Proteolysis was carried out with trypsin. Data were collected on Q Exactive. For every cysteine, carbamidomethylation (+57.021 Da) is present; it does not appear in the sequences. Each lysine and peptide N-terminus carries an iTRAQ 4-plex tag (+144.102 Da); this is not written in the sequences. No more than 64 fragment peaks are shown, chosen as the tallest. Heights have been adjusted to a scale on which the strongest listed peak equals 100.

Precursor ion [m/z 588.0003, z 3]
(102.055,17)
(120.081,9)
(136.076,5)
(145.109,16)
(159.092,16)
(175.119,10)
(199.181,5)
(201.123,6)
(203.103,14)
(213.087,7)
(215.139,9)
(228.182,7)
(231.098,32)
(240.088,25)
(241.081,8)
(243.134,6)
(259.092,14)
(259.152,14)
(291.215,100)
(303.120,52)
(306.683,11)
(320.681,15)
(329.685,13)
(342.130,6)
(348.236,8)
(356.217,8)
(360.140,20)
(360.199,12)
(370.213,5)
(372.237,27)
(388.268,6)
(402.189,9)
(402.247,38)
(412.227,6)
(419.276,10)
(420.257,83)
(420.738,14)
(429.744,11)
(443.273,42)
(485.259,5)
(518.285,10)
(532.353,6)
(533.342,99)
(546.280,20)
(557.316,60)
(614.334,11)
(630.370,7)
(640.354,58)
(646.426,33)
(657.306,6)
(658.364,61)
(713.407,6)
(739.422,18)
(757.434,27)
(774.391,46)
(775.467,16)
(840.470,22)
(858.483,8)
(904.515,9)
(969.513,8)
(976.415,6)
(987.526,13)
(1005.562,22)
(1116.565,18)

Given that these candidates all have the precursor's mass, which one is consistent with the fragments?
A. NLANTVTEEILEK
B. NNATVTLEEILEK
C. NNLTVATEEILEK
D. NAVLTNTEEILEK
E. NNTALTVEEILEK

A, i.e. NLANTVTEEILEK. Compare the matched b and y ions: 16 for A, 10 for B, 12 for C, 12 for D and 11 for E.

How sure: very strong
Fragment assignments:
mz,ion
102.055,immonium E
145.109,cleaved tag
201.123,int. TV
203.103,int. TE-CO
213.087,int. TE-H2O
215.139,int. EI-CO
231.098,int. TE
241.081,int. EE-H2O
243.134,int. EI
259.092,int. EE
259.152,b(1)+
291.215,y(1)+
342.130,int. TEE-H2O
356.217,int. EIL
360.140,int. TEE
372.237,b(2)+
402.247,y(2)-H2O+
420.257,y(2)+
443.273,b(3)+
485.259,int. EEIL
533.342,y(3)+
557.316,b(4)+
630.370,a(5)+
640.354,b(5)-H2O+
646.426,y(4)+
658.364,b(5)+
739.422,b(6)-H2O+
757.434,b(6)+
775.467,y(5)+
840.470,b(7)-H2O+
858.483,b(7)+
904.515,y(6)+
969.513,b(8)-H2O+
987.526,b(8)+
1005.562,y(7)+
1116.565,b(9)+